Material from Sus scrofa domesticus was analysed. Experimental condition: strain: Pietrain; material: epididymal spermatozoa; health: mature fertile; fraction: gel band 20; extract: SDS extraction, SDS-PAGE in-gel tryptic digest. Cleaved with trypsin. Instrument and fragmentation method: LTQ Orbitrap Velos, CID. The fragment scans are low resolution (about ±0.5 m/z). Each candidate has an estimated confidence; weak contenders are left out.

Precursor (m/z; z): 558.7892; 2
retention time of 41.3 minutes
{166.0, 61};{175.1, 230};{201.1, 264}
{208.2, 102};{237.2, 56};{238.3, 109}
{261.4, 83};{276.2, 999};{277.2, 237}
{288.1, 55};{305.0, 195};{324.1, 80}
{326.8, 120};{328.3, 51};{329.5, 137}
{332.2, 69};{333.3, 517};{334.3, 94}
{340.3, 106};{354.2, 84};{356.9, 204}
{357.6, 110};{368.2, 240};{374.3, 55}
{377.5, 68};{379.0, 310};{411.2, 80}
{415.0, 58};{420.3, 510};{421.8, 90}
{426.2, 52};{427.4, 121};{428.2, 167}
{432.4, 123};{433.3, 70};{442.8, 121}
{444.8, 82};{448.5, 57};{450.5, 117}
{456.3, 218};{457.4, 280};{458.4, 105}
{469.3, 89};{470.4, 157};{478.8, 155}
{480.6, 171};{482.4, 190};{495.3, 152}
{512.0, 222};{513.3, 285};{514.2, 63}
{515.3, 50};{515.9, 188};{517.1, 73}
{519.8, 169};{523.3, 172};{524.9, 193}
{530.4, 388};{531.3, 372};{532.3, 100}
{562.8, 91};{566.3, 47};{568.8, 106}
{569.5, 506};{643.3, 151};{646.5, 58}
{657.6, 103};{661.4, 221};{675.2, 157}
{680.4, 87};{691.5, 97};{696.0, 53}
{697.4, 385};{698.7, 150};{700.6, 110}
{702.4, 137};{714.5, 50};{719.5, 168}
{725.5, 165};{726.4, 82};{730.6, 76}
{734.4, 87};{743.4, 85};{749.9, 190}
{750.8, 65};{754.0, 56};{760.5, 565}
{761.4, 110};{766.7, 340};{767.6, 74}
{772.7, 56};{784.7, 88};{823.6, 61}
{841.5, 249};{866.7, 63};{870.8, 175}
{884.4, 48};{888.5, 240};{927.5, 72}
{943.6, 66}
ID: DIKVIQSGPC[Carbamidomethyl] (0.99)
Calculated mass: 1115.5645 Da | Precursor error: -0.6 ppm | Explained intensity: 32% | Backbone bonds with an ion: 7 of 9 | Neutral mass: 1115.564 Da | Residues whose order the peaks leave open: D1-I2, P9-C10
Assigned peaks:
mz,ion
276.2,y2
333.3,y3
420.3,y4
661.4,y6
760.5,y7
888.5,y8
444.8,y8^2
456.3,b4
569.5,b5
697.4,b6
841.5,b8
743.4,y7-NH3
340.3,b3-NH3
823.6,b8-H2O
201.1,a2
761.4,y7 isotope